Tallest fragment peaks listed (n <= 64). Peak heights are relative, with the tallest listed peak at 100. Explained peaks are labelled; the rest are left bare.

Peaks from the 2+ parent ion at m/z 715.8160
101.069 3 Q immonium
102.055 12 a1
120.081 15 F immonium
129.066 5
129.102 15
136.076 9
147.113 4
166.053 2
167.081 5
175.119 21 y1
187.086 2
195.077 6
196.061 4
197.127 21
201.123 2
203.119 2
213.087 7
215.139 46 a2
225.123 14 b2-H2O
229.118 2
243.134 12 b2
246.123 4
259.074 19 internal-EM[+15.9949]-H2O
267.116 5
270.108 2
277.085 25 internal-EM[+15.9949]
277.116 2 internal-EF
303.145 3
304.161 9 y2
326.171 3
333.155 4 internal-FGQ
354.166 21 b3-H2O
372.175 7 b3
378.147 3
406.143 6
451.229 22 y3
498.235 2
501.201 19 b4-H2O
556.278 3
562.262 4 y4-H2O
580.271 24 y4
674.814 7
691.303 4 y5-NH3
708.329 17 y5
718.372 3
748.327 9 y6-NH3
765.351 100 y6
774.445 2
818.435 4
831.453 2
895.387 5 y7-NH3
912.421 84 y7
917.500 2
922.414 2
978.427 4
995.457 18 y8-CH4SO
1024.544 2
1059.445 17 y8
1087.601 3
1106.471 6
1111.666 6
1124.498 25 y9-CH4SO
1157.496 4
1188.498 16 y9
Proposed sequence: EIEM[+15.9949]FGQEFER (confident)
Modifications: oxidation on M4
Chemical formula: C62H91N15O22S
Calculated monoisotopic mass: 1429.6184 Da
Precursor error: -0.7 ppm
Bond coverage: 9 of 10
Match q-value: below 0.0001
From protein: leucine--tRNA ligase (SMACR_08166, A0A8S8ZKG9)
Location: 138-148
Taxon: Sordaria macrospora
Precursor neutral mass: 1429.617 Da
Residues the ladder does not order: E1-I2

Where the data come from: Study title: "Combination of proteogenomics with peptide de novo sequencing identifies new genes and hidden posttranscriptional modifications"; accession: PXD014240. Species: Sordaria macrospora. Conditions of this sample: strain: R19027 (wild type); genotype: wild type; genome: PRJNA391581; material: mycelium; time: 7 days; medium: BMM liquid medium; method: trypsin digestion, pH 8. The sample was digested using trypsin.